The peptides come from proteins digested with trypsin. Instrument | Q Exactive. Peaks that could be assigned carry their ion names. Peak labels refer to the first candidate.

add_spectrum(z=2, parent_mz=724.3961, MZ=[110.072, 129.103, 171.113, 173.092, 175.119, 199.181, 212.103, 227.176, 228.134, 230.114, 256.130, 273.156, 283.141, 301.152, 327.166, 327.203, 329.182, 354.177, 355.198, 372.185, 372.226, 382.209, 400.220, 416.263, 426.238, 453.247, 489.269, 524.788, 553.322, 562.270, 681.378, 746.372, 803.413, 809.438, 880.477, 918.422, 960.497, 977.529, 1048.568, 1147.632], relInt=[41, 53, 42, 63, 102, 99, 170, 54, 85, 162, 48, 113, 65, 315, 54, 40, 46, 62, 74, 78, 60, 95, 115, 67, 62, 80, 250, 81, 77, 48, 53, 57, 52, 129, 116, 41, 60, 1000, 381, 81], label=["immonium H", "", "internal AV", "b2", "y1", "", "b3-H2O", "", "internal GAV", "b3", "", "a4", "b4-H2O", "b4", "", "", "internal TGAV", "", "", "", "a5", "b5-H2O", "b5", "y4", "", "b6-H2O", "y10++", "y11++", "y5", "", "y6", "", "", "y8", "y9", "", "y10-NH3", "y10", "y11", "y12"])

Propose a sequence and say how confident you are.
ATGAVAPAGAQHGIAR
Conf.: almost certain
Lower-ranked matches: none in contention

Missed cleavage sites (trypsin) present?
None were missed.

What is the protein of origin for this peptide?
NADH-ubiquinone oxidoreductase 19.3 kDa subunit, mitochondrial (G17A4.170, O47950), residues 40 to 55.

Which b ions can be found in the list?
b2, b3, b4 and b5.

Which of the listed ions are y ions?
y1, y4, y5, y6, y8, y9, y10, y11 and y12.